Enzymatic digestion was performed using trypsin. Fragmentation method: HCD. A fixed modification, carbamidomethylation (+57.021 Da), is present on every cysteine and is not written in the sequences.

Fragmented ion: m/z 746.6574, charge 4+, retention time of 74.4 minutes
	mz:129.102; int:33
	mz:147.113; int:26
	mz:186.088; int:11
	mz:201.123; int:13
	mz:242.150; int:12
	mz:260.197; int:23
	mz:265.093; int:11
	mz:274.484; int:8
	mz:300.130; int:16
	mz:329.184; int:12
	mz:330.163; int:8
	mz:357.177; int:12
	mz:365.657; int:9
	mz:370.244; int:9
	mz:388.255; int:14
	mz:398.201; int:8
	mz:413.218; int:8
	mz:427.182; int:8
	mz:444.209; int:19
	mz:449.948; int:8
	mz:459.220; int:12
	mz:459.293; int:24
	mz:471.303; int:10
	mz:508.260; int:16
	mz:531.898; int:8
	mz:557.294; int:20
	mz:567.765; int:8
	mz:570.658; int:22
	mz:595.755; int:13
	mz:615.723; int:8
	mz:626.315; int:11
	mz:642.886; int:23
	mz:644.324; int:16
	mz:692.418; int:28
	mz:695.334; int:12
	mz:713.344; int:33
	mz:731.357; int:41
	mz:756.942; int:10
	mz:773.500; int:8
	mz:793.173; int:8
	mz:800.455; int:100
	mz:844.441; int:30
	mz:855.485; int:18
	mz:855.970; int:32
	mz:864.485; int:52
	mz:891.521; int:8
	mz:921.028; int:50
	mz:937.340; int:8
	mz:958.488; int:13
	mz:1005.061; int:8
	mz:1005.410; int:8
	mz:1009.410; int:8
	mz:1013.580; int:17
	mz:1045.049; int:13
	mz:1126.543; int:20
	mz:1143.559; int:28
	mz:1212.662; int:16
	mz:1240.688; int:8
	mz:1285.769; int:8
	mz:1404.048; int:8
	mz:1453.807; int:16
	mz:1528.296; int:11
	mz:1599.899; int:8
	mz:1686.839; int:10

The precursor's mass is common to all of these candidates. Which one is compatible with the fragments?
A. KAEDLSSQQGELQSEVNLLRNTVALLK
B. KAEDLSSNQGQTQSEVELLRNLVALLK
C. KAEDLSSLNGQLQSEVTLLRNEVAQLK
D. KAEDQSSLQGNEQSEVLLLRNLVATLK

Option C, KAEDLSSLNGQLQSEVTLLRNEVAQLK.

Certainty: confident, 99%
Fragment ions: {"y1-H2O": 129.102, "y1": 147.113, "int(GQ)": 186.088, "int(LS)": 201.123, "int(QL)": 242.150, "y2": 260.197, "int(NGQ)": 300.130, "b3": 329.184, "b7-H2O 2+": 357.177, "y3-H2O": 370.244, "y3": 388.255, "b4-NH3": 427.182, "b4": 444.209, "y4": 459.293, "b10 2+": 508.260, "b5": 557.294, "b6-H2O": 626.315, "y11 2+": 642.886, "b6": 644.324, "y12 2+": 692.418, "b7-H2O": 713.344, "b7": 731.357, "y13 2+": 756.942, "y14 2+": 800.455, "b8": 844.441, "y15-H2O 2+": 855.485, "y15-NH3 2+": 855.970, "y15 2+": 864.485, "y16 2+": 921.028, "b9": 958.488, "y18-NH3 2+": 1005.061, "b11-NH3": 1126.543, "b11": 1143.559, "y14": 1599.899}